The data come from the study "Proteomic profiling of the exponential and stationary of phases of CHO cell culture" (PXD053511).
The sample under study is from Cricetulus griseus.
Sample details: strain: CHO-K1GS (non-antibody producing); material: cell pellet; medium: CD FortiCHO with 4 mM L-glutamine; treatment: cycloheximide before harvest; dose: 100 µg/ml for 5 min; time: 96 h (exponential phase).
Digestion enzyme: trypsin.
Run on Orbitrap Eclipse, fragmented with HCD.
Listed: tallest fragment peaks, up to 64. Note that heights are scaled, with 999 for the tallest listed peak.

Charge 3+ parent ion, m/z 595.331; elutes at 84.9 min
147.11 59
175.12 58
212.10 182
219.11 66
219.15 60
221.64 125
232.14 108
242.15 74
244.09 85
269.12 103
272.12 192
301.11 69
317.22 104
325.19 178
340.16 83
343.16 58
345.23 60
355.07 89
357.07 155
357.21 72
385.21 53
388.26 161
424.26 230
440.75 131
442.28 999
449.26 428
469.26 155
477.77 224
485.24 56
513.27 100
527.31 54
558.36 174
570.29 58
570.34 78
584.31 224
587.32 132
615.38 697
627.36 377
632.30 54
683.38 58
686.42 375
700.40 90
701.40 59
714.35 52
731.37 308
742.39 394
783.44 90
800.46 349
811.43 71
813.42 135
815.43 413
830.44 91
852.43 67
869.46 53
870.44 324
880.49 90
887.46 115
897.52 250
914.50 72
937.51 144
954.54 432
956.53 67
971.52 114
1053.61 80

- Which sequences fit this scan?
  VGDLQAFVGPNAGGIAGLK 0.99

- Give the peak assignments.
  [(615.38, "y7"), (954.54, "y11"), (449.26, "y10(2+)"), (686.42, "y8"), (800.46, "y9"), (870.44, "b9-NH3"), (731.37, "b7"), (897.52, "y10"), (477.77, "y11(2+)"), (584.31, "b6"), (272.12, "b3"), (558.36, "y6"), (388.26, "y4"), (469.26, "y11-NH3(2+)"), (937.51, "y11-NH3"), (813.42, "b8-NH3"), (440.75, "y10-NH3(2+)"), (887.46, "b9"), (317.22, "y3"), (269.12, "GPN internal"), (513.27, "b5"), (830.44, "b8"), (783.44, "y9-NH3"), (880.49, "y10-NH3"), (340.16, "GPNA internal"), (1053.61, "y12"), (242.15, "LQ internal"), (357.21, "a4"), (219.11, "AF internal"), (147.11, "y1"), (527.31, "y12(2+)"), (385.21, "b4"), (869.46, "b9-H2O"), (714.35, "b7-NH3")]
Probably co-isolated: NPLVYLDVGADGQPLGR/3 at m/z 595.32, with y1 175.12, b2 212.10, y2 232.14, b3 325.19, y3 345.23, b4 424.26, y4 442.28, y5 570.34, b5 587.32, y6 627.36, b6 700.40, y7 742.39, b7 815.43, b8 914.50, b9 971.52